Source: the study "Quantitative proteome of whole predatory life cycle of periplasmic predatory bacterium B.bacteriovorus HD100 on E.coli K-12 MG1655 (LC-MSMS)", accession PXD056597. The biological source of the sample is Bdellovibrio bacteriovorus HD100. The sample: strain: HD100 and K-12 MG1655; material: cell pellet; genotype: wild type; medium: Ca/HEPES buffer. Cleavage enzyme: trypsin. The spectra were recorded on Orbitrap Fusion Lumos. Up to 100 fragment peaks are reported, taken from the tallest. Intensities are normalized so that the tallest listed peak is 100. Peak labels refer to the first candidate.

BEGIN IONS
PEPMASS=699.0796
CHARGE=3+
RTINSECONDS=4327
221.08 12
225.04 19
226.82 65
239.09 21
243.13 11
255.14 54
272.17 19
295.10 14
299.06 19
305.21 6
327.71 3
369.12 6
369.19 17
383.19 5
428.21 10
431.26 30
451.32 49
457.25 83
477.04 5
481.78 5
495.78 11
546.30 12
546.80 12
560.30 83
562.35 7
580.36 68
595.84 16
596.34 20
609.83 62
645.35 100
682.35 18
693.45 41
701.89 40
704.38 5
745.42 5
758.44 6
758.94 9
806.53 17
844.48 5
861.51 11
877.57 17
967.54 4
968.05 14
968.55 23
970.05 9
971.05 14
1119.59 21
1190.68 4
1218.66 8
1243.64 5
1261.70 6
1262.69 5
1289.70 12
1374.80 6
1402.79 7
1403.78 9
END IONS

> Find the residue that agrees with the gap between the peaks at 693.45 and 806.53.
The difference is 113.08, which corresponds to leucine or isoleucine (L/I), residue mass 113.08.

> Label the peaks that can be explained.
{"451.32": "y1", "580.36": "y2", "693.45": "y3", "806.53": "y4", "877.57": "y5", "861.51": "b5", "431.26": "b5²⁺", "495.78": "b6²⁺", "1119.59": "b7", "560.30": "b7²⁺", "1218.66": "b8", "609.83": "b8²⁺", "1289.70": "b9", "645.35": "b9²⁺", "1402.79": "b10", "701.89": "b10²⁺", "758.44": "b11²⁺", "562.35": "y2-H2O", "844.48": "b5-NH3", "1261.70": "a9", "1374.80": "a10", "243.13": "internal LE", "305.21": "tag ion", "758.94": "b11²⁺ isotope"}

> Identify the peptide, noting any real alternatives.
(+304.21)-RALTDEEVALLEK(+304.21) [99%]

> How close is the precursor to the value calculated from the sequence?
By calculation the m/z is 699.0800, which means an error of -0.6 ppm.